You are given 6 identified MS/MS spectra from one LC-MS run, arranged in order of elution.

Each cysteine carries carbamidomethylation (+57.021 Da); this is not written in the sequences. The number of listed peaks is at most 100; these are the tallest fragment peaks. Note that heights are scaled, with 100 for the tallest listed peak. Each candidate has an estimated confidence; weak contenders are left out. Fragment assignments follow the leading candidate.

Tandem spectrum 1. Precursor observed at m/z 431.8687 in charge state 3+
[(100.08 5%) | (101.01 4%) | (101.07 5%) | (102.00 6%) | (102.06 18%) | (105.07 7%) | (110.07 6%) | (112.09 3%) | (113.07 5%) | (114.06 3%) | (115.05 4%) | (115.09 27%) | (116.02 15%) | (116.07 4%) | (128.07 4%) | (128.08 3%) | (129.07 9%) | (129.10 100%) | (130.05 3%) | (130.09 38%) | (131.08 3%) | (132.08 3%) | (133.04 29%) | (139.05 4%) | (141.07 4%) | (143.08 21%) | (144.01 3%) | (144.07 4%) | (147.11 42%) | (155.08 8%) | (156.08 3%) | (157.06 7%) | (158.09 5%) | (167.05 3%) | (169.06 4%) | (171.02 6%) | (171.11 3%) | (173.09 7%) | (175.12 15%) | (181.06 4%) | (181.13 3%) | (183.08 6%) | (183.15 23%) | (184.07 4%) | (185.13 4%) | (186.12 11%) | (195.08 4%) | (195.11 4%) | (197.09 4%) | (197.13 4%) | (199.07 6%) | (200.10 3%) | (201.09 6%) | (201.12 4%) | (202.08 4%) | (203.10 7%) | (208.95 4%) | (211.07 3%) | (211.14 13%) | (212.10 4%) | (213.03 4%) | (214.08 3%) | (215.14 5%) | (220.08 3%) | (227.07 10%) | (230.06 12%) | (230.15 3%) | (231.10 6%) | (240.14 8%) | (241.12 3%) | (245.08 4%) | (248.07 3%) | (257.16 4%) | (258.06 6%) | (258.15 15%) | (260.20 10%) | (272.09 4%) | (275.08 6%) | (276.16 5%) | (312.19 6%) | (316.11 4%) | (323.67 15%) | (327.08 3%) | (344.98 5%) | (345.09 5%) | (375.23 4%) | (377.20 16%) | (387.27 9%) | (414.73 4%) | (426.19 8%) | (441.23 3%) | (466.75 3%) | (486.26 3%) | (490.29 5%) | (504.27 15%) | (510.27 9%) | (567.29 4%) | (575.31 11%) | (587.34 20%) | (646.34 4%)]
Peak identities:
y1 +K: 147.11
y2 +E: 276.16
y3 +T: 377.20
y4 +I: 490.29
y5 +P: 587.34
y8++ +CGK: 466.75
y9++ +S: 510.27
y10++ +N: 567.29
b2 +CN: 275.08
y1-H2O: 129.10
y1-NH3: 130.09
y2-H2O: 258.15
b2-NH3: 258.06
b3-NH3: 345.09
a1: 133.04
precursor-NH3+++: 426.19
int(PIT): 312.19
int(PITE): 441.23
imm(E): 102.06
Ranking:
1. CNSCGKPITEK, 0.99

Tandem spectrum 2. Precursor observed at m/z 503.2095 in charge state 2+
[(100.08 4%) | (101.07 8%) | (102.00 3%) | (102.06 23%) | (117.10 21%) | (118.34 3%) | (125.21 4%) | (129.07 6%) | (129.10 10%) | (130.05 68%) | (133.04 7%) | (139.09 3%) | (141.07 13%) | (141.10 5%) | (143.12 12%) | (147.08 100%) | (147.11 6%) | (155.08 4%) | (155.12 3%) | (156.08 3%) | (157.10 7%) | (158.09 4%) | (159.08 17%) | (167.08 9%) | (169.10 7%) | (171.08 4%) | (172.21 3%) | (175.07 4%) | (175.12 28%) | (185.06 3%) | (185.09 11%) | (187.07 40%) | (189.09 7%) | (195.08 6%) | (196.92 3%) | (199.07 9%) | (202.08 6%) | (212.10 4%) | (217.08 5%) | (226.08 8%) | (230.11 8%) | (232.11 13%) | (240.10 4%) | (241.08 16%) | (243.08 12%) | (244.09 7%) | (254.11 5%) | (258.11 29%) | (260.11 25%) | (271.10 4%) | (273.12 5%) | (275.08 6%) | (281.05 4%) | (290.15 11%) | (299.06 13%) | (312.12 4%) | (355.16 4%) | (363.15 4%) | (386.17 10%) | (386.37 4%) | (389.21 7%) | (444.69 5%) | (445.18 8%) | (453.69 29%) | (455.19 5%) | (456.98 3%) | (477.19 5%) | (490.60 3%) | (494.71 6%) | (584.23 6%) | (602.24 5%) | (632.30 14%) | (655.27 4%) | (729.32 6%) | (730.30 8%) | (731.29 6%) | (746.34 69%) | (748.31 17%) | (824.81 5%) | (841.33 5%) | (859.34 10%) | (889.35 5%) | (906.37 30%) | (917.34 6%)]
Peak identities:
y1 +Q: 147.08
y3 +SE: 363.15
y4 +N: 477.19
y7 +PSS: 748.31
b2 +AD: 187.07
b3 +A: 258.11
b4 +P: 355.16
b8: 730.30
b9 +E: 859.34
y1-H2O: 129.07
y1-NH3: 130.05
y7-NH3: 731.29
y9-NH3: 917.34
b3-H2O: 240.10
b9-H2O: 841.33
a2: 159.08
a3: 230.11
int(PSSN): 386.17
int(PSSNSE): 602.24
imm(Q): 101.07
imm(E): 102.06
Ranking:
1. ADAPSSNSEQ, 0.99

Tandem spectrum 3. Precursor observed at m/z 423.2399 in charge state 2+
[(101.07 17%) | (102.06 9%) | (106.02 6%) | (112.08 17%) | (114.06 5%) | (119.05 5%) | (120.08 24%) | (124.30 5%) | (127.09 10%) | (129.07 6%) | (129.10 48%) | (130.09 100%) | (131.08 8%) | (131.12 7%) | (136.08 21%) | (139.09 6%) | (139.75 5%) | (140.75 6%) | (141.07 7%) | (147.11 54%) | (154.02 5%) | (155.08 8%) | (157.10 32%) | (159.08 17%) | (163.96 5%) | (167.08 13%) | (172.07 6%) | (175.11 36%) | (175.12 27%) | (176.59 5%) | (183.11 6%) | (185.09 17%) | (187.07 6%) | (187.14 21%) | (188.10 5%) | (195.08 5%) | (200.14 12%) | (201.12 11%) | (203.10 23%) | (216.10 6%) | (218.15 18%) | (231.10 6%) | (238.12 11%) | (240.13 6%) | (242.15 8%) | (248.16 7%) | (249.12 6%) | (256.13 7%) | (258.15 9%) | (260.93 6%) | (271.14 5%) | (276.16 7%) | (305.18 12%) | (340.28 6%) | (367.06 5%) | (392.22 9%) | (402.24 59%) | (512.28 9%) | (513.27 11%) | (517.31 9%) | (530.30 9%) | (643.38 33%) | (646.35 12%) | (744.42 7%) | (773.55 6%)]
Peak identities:
y1 +K: 147.11
y2 +A: 218.15
y3 +S: 305.18
y4 +P: 402.24
y5 +Q: 530.30
y6 +L: 643.38
y7 +T: 744.42
b2 +TT: 203.10
y1-H2O: 129.10
y1-NH3: 130.09
y2-H2O: 200.14
y2-NH3: 201.12
y5-H2O: 512.28
y5-NH3: 513.27
b2-H2O: 185.09
a2: 175.11
int(SA-CO): 131.08
int(SA-H2O): 141.07
int(SA): 159.08
int(PSA-H2O): 238.12
int(LQ): 242.15
int(PSA): 256.13
imm(Q): 101.07
Ranking:
1. TTLQPSAK, 0.99

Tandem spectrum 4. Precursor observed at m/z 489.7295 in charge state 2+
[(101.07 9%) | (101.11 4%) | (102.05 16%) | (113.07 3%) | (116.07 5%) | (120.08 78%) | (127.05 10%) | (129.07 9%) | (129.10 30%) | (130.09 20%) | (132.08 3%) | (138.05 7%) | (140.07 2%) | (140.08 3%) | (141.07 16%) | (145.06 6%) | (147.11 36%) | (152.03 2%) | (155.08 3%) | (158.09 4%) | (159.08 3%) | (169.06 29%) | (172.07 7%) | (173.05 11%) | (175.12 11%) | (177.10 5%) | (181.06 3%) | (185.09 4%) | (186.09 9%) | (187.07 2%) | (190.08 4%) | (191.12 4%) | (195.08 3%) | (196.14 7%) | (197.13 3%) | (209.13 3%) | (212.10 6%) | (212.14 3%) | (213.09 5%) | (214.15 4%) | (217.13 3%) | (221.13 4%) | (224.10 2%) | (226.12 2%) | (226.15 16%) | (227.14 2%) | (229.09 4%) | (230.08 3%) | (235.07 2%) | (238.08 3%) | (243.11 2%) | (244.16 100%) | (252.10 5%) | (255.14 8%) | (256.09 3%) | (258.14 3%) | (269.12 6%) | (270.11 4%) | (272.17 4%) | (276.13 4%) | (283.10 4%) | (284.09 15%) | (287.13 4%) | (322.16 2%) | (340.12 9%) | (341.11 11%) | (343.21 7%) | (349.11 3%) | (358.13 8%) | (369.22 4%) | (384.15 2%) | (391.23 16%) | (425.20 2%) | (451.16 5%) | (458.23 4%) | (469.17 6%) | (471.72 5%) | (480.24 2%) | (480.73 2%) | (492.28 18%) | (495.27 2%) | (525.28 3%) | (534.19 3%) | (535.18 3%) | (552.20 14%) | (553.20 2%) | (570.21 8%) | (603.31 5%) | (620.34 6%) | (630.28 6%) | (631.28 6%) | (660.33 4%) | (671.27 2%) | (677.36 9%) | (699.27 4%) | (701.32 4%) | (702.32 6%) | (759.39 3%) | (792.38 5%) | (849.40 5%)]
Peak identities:
y1 +K: 147.11
y2 +P: 244.16
y3 +F: 391.23
y4 +T: 492.28
y5 +Q: 620.34
y6 +G: 677.36
y7 +D: 792.38
y8 +G: 849.40
b2 +EG: 187.07
y1-H2O: 129.10
y1-NH3: 130.09
y2-H2O: 226.15
y2-NH3: 227.14
y5-NH3: 603.31
y6-NH3: 660.33
b2-H2O: 169.06
b3-H2O: 284.09
b4-H2O: 341.11
b5-H2O: 469.17
b6-H2O: 570.21
a1: 102.05
a2: 159.08
int(GD-CO): 145.06
int(GQ-CO): 158.09
int(GD): 173.05
int(GQ): 186.09
int(GDG): 230.08
int(GQT-H2O): 269.12
int(GQT): 287.13
int(GDGQ): 358.13
imm(Q): 101.07
imm(K): 101.11
imm(F): 120.08
Ranking:
1. EGDGQTFPK, 0.99

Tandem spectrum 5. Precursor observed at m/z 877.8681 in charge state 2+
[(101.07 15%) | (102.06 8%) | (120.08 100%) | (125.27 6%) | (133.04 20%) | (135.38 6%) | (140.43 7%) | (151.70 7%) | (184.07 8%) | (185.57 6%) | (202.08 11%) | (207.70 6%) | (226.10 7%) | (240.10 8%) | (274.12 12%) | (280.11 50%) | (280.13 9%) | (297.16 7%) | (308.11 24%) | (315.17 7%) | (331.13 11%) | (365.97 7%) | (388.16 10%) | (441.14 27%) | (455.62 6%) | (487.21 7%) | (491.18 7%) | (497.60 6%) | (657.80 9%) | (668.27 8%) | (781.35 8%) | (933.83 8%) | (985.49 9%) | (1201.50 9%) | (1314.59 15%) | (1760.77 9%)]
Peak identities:
y3 +CFD: 441.14
y5 +NL: 668.27
y6 +L: 781.35
b2 +NS: 202.08
b3 +E: 331.13
b11: 1201.50
b12 +L: 1314.59
b2-H2O: 184.07
int(LC): 274.12
int(CF-CO): 280.11
int(SLN-H2O): 297.16
int(CF): 308.11
int(SLN): 315.17
int(NLC): 388.16
imm(Q): 101.07
imm(E): 102.06
imm(F): 120.08
imm(C(cam)): 133.04
Ranking:
1. NSEGQNEQSLNLCFD, 0.90

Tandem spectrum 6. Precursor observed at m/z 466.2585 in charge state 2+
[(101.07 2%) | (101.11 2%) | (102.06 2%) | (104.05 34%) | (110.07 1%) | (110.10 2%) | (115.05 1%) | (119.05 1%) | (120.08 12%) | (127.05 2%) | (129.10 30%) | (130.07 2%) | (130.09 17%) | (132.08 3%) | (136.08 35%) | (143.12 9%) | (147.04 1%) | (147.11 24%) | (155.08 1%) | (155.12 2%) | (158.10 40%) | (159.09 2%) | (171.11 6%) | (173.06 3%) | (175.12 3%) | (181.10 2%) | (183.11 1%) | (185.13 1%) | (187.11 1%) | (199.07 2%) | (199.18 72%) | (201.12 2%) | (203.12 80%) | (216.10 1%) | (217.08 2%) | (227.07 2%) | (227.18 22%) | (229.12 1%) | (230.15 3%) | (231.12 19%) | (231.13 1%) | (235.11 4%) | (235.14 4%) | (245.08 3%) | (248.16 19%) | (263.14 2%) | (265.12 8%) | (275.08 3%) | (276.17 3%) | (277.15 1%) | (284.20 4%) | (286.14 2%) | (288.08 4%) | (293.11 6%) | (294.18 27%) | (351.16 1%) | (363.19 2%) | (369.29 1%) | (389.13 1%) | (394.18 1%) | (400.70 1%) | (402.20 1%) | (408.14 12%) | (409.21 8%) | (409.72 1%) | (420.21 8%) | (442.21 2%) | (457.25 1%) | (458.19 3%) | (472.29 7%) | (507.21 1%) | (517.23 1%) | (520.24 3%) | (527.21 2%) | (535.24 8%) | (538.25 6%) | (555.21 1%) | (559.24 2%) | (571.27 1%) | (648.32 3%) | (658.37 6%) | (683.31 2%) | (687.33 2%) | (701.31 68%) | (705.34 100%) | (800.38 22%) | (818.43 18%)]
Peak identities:
y1 +K: 147.11
y2 +T: 248.16
y3 +D: 363.19
y4 +G: 420.21
y5 +D: 535.24
y6 +L: 648.32
y7 +G: 705.34
y8 +I: 818.43
y8++: 409.72
b2 +II: 227.18
b3 +G: 284.20
y1-H2O: 129.10
y1-NH3: 130.09
y2-H2O: 230.15
y2-NH3: 231.13
y4-H2O: 402.20
y5-H2O: 517.23
y7-H2O: 687.33
a2: 199.18
precursor-H2O++: 457.25
int(GLD): 286.14
int(DGD): 288.08
int(DGDT): 389.13
imm(K): 101.11
Ranking:
1. IIGLDGDTK, 0.99
Likely also present: MVYEDFK [z=2] - b2 231.12, y2 294.18, b3 394.18, y3 409.21, y4 538.25, y5 701.31, y6 800.38

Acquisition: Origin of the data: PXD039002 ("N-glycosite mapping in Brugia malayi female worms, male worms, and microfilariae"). Biological source: Brugia malayi. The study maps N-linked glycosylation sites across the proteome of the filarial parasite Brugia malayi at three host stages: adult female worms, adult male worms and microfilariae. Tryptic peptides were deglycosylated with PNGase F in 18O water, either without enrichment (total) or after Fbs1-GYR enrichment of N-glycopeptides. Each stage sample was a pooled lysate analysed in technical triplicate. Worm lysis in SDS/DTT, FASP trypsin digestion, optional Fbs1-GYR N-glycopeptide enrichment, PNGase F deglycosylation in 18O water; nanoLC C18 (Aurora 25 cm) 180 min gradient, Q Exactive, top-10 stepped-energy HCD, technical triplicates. The sample: material: whole worms; time: adult male; treatment: PNGase F deglycosylation in 18O water; extract: total tryptic peptides (no enrichment). Protein digestion was performed with trypsin. Instrument: Q Exactive.